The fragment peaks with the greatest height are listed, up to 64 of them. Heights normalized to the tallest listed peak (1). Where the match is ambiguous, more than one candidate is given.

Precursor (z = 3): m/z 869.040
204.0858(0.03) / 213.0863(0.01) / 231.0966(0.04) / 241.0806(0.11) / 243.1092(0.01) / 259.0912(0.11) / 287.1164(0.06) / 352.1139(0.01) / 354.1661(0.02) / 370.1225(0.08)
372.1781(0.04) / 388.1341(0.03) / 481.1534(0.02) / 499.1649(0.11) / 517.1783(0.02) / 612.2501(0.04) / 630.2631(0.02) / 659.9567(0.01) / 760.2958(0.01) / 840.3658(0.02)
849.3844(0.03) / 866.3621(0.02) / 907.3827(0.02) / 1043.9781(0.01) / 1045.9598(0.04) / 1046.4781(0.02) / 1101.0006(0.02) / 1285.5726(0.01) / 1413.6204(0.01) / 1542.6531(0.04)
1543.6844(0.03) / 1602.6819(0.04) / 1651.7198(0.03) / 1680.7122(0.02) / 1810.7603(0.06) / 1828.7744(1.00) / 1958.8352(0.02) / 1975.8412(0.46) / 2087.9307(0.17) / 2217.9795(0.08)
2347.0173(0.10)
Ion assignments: 1828.7744: y15, 1975.8412: y16, 259.0912: b2, 499.1649: b4-H2O, 241.0806: b2-H2O, 2347.0173: y19, 2217.9795: y18, 370.1225: b3-H2O, 287.1164: y2, 1810.7603: y15-H2O, 1602.6819: y13, 231.0966: a2, 372.1781: EEL internal, 612.2501: b5-H2O, 388.1341: b3, 630.2631: b5, 866.3621: y14++, 354.1661: EEL-H2O internal, 517.1783: b4, 1958.8352: y16-NH3, 760.2958: y6
Shortlist: {"EEEELFPESERPEMLSEQEHM": 0.90}
Calculated monoisotopic mass: 2604.0996 Da; Share of listed intensity explained: 82%; Bonds covered: 9 of 20; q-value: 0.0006; Measured neutral mass: 2604.098 Da; Specificity: one end was not made by the enzyme; Order not shown by the fragments: S9-L15, S16-E19, H20-M21

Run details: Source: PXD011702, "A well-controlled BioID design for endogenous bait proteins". Organism of origin: Homo sapiens. Conditions of this sample: strain: HCT116; material: cells; treatment: doxorubicin and biotin; dose: doxorubicin 1 µM; biotin 50 µM; time: 24 h; medium: McCoy's 5A with dialyzed FBS; extract: streptavidin enrichment of biotinylated proteins. Proteins were subjected to digestion with trypsin. Measurements were performed with Q Exactive as the instrument. Fragment peaks have been charge-reduced to 1+ wherever their charge could be determined.